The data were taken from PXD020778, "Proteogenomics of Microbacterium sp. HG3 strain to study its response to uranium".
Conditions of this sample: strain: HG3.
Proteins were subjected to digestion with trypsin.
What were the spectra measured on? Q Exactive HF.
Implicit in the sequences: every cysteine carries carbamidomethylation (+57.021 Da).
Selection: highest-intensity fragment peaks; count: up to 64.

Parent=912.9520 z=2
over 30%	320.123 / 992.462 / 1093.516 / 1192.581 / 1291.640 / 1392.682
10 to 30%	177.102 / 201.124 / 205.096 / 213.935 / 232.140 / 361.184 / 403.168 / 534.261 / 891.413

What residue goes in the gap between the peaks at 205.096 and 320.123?
With a residue mass of 115.027, aspartate (D) matches the gap of 115.027.

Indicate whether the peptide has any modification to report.
Negative.

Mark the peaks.
232.14 is y2 +GR, 361.18 is y3 +E, 891.41 is y8, 992.46 is y9 +T, 1093.52 is y10 +T, 1192.58 is y11 +V, 1291.64 is y12 +V, 1392.68 is y13 +T, 205.10 is b2 +GF, 320.12 is b3 +D, 534.26 is b5 +IT, 177.10 is a2, 201.12 is int. TV

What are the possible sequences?
GFDITVVTTAKTDDEGR, 99%

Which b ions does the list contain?
b2, b3 and b5.